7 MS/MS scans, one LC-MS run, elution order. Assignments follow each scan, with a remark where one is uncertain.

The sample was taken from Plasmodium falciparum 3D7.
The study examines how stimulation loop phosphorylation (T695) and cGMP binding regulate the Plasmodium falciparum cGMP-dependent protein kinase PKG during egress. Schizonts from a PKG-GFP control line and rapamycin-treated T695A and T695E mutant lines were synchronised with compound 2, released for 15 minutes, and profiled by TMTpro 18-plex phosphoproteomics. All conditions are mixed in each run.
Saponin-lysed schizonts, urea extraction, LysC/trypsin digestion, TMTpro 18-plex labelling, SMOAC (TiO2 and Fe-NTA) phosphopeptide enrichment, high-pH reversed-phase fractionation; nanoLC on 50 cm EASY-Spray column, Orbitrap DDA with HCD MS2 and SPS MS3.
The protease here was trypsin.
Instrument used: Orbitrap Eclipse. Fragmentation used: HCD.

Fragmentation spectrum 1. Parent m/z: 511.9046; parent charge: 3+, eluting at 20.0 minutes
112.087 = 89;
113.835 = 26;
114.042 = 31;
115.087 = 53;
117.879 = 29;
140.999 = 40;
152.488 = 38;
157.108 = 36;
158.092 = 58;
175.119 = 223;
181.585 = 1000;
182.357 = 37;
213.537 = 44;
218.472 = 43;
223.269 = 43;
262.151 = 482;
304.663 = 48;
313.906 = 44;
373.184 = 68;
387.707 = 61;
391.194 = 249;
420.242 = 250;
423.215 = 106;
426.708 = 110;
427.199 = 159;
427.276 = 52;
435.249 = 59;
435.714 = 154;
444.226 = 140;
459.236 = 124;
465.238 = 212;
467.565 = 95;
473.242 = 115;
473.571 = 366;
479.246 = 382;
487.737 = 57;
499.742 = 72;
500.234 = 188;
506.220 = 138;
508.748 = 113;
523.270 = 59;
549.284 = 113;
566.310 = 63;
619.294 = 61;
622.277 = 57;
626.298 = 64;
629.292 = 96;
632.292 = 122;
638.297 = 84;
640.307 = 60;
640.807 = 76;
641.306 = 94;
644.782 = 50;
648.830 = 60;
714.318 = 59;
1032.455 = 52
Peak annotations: {"175.119": "y1 +R", "262.151": "y2 +S", "391.194": "y3 +E", "506.220": "y4 +D", "420.242": "b1 +[TMTpro]-D", "549.284": "b2 +E", "157.108": "y1-H2O", "158.092": "y1-NH3", "373.184": "y3-H2O", "444.226": "y7-H3PO4++", "508.748": "y8-H3PO4++", "387.707": "b4-H3PO4++", "523.270": "b6-H3PO4++", "479.246": "prec-H3PO4+++", "112.087": "imm. R-NH3"}
Leading candidate: [TMTpro]-DES[Phospho]RRDESR, probability 98%
Molecular formula: C50[13C]7H98N19[15N]2O26P
Precursor neutral mass: 1532.692 Da
Order not shown by the fragments: S3-R5

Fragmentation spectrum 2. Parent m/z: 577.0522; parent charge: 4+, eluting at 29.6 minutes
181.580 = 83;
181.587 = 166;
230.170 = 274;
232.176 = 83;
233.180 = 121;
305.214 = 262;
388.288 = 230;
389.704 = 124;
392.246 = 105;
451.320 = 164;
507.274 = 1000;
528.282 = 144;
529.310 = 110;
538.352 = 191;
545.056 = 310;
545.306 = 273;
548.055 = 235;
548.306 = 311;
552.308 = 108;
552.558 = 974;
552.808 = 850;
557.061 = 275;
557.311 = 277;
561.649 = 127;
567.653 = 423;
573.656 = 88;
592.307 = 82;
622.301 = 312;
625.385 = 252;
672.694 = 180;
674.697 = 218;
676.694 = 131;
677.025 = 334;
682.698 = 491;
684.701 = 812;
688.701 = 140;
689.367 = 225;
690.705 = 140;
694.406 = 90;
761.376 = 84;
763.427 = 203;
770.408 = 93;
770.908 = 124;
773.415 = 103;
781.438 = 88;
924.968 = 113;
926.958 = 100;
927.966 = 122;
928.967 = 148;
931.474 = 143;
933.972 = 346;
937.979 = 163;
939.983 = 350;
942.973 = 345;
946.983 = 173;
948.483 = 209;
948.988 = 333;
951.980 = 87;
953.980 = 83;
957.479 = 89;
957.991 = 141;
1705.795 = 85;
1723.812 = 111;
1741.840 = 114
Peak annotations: {"451.320": "y1 +K[TMTpro]", "538.352": "y2 +S", "625.385": "y3 +S", "957.479": "y11++", "392.246": "b1 +[TMTpro]-S", "507.274": "b2 +D", "622.301": "b3 +D", "389.704": "b4++ +R", "694.406": "y4-H3PO4", "781.438": "y5-H3PO4", "761.376": "b4-NH3", "552.558": "prec-H3PO4++++", "305.214": "tag ion", "552.808": "prec-H3PO4++++ M+1"}
Leading candidate: [TMTpro]-SDDRESK[TMTpro]SS[Phospho]SSK[TMTpro], probability 60%; alternatively [TMTpro]-SDDRESK[TMTpro]S[Phospho]SSSK[TMTpro], probability 25%; alternatively [TMTpro]-SDDRES[Phospho]K[TMTpro]SSSSK[TMTpro], probability 10%
Precursor neutral mass: 2304.180 Da

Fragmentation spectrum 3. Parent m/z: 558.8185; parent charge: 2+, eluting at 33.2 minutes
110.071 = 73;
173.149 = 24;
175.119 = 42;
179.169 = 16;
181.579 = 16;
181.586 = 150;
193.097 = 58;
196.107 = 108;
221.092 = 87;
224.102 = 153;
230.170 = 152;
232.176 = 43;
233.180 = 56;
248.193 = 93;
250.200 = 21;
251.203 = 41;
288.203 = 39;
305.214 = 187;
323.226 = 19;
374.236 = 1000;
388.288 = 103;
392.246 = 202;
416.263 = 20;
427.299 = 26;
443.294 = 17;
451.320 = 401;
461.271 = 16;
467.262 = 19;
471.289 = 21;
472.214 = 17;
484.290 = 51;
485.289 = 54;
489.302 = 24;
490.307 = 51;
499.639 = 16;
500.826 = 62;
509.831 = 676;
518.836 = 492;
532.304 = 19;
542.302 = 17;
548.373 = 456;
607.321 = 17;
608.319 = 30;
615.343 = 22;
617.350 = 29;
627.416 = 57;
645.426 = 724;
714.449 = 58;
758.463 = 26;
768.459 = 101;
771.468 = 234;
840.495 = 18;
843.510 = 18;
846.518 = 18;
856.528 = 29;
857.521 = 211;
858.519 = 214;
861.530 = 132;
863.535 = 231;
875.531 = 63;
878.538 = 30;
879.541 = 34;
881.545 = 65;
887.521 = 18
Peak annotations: no ion series assigned
Leading candidate: unknown
Precursor neutral mass: 1115.622 Da

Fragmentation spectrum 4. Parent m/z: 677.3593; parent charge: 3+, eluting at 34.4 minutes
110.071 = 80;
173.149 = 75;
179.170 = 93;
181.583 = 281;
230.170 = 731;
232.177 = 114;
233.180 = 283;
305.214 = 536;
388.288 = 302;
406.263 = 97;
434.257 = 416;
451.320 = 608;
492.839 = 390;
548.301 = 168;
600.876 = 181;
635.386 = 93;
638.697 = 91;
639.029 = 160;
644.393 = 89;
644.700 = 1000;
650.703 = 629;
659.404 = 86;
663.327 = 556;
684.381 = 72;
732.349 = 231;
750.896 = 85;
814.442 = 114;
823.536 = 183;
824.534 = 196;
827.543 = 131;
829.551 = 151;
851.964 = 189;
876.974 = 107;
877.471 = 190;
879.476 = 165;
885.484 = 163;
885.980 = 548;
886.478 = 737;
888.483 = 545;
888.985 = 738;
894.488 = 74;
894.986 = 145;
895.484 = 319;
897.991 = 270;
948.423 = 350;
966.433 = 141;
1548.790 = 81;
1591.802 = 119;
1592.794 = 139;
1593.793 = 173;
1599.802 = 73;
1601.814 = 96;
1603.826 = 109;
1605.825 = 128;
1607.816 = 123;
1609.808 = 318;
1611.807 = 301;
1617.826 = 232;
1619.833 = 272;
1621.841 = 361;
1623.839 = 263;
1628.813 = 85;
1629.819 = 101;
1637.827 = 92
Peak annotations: {"451.320": "y1 +K[TMTpro]", "492.839": "y3++ +TK[TMTpro]", "600.876": "y5++ +TD", "684.381": "y6++ +S[Phospho]", "434.257": "b1 +[TMTpro]-E", "548.301": "b2 +N", "663.327": "b3 +D", "635.386": "y6-H3PO4++", "732.349": "b4-H3PO4", "948.423": "b6-H3PO4", "406.263": "a1", "644.700": "prec-H3PO4+++", "305.214": "tag ion"}
Leading candidate: [TMTpro]-ENDS[Phospho]TDTK[TMTpro]K[TMTpro], probability 95%
Molecular formula: C64[13C]21H144N15[15N]6O32P
Precursor neutral mass: 2029.056 Da
Order not shown by the fragments: T5-D6, T7-K8

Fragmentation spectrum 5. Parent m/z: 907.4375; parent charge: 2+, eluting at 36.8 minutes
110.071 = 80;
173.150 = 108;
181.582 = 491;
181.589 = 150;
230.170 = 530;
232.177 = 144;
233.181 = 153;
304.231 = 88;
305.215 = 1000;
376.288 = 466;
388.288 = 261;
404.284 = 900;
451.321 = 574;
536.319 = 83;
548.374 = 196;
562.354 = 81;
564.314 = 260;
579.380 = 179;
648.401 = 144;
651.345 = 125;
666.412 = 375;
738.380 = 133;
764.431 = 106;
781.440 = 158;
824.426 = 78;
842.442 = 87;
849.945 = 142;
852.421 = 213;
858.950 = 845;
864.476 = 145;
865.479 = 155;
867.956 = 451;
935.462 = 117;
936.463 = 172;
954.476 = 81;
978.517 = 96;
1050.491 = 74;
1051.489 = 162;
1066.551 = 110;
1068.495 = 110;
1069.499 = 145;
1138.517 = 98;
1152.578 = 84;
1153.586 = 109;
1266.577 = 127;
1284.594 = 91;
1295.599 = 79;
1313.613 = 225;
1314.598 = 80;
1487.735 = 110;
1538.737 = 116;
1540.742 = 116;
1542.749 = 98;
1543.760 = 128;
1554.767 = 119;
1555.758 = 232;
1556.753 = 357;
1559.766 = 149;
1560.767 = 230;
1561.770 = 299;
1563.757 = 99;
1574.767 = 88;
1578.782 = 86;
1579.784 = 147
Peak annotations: {"451.321": "y1 +K[TMTpro]", "579.380": "y2 +Q", "666.412": "y3 +S", "781.440": "y4 +D", "404.284": "b1 +[TMTpro]-V", "564.314": "b2 +C[Carbamidomethyl]", "651.345": "b3 +S", "738.380": "b4 +S", "852.421": "b5 +N", "562.354": "y2-NH3", "648.401": "y3-H2O", "864.476": "y5-H3PO4", "978.517": "y6-H3PO4", "1152.578": "y8-H3PO4", "935.462": "b6-H3PO4", "1050.491": "b7-H3PO4", "376.288": "a1", "536.319": "a2", "824.426": "a5", "305.215": "tag ion", "865.479": "y5-H3PO4 M+1", "1153.586": "y8-H3PO4 M+1"}
Leading candidate: [TMTpro]-VC[Carbamidomethyl]SSNT[Phospho]DSQK[TMTpro], probability 95%; alternatively [TMTpro]-VC[Carbamidomethyl]SSNTDS[Phospho]QK[TMTpro], probability 5%
Molecular formula: C58[13C]14H123N16[15N]4O29PS
Precursor neutral mass: 1812.860 Da
Order not shown by the fragments: none

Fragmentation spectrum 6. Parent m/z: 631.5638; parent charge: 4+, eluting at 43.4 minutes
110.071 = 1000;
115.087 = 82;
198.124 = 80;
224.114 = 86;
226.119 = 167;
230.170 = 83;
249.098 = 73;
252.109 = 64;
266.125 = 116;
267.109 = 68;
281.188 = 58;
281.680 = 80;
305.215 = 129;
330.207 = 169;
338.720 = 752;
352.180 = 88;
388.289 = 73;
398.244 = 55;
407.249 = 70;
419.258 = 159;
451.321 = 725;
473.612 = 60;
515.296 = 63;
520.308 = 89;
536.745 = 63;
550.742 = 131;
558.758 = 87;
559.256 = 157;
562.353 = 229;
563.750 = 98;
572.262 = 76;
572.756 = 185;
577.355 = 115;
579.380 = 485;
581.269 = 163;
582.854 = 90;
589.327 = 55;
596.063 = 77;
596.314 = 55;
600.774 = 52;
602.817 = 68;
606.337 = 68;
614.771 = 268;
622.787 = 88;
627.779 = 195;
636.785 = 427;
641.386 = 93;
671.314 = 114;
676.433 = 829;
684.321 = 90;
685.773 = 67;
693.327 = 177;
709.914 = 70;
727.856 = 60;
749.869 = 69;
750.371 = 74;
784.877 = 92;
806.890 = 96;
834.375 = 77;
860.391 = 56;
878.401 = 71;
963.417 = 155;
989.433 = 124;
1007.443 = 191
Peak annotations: {"451.321": "y1 +K[TMTpro]", "579.380": "y2 +Q", "676.433": "y3 +P", "338.720": "y3++", "407.249": "y4++ +H", "577.355": "y7++ +IIN", "641.386": "y8++ +Q", "709.914": "y9++ +H", "473.612": "y9+++", "419.258": "b1 +[TMTpro]-N", "520.308": "b2 +T", "685.773": "b8++", "562.353": "y2-NH3", "281.680": "y2-NH3++", "330.207": "y3-NH3++", "589.327": "b3-H3PO4", "878.401": "b5-H3PO4", "1007.443": "b6-H3PO4", "572.756": "b7-H3PO4++", "636.785": "b8-H3PO4++", "693.327": "b9-H3PO4++", "749.869": "b10-H3PO4++", "806.890": "b11-H3PO4++", "198.124": "internal PQ-CO", "224.114": "internal NH-CO", "226.119": "internal PQ", "249.098": "internal EH-H2O", "252.109": "internal NH", "266.125": "internal HQ", "267.109": "internal EH", "110.071": "imm. H", "305.215": "tag ion", "750.371": "b10-H3PO4++ M+1"}
Leading candidate: [TMTpro]-NTS[Phospho]C[Carbamidomethyl]EEHQIINHPQK[TMTpro], probability 95%
Molecular formula: C91[13C]14H170N27[15N]4O36PS
Precursor neutral mass: 2522.226 Da
Order not shown by the fragments: S3-E6, I9-N11

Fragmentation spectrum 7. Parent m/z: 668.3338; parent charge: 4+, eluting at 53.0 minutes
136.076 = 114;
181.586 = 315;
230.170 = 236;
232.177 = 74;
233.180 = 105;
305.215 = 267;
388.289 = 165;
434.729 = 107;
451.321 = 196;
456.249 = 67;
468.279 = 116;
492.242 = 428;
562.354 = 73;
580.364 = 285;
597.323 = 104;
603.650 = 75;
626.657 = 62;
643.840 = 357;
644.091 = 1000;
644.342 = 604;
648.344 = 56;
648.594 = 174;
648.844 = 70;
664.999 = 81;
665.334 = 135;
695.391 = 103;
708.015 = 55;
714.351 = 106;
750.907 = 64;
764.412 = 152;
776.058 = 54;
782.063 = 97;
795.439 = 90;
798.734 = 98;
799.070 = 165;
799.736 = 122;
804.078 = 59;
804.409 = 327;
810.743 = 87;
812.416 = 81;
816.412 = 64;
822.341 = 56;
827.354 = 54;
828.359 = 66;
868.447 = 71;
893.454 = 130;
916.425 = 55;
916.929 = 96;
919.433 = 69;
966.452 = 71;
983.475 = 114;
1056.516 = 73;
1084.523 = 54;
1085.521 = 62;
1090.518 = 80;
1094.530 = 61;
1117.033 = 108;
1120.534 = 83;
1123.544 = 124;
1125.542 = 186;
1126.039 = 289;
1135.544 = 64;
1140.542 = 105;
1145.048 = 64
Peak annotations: {"451.321": "y1 +K[TMTpro]", "580.364": "y2 +E", "695.391": "y3 +D", "468.279": "b1 +[TMTpro]-Y", "597.323": "b2 +E", "868.447": "b4 +RD", "434.729": "b4++", "983.475": "b5 +D", "492.242": "b5++", "1084.523": "b6 +T", "603.650": "b9+++ +K[TMTpro]YE", "562.354": "y2-H2O", "764.412": "y4-H3PO4", "893.454": "y5-H3PO4", "1056.516": "y6-H3PO4", "795.439": "y8-H3PO4++", "966.452": "b5-NH3", "643.840": "prec-H3PO4++++", "136.076": "imm. Y", "305.215": "tag ion", "644.091": "prec-H3PO4++++ M+1", "644.342": "prec-H3PO4++++ M+2", "1085.521": "b6 M+1"}
Leading candidate: [TMTpro]-YERDDTK[TMTpro]YES[Phospho]DEK[TMTpro], probability 99%
Molecular formula: C94[13C]21H180N21[15N]6O42P
Precursor neutral mass: 2669.306 Da
Order not shown by the fragments: R3-D4, K7-E9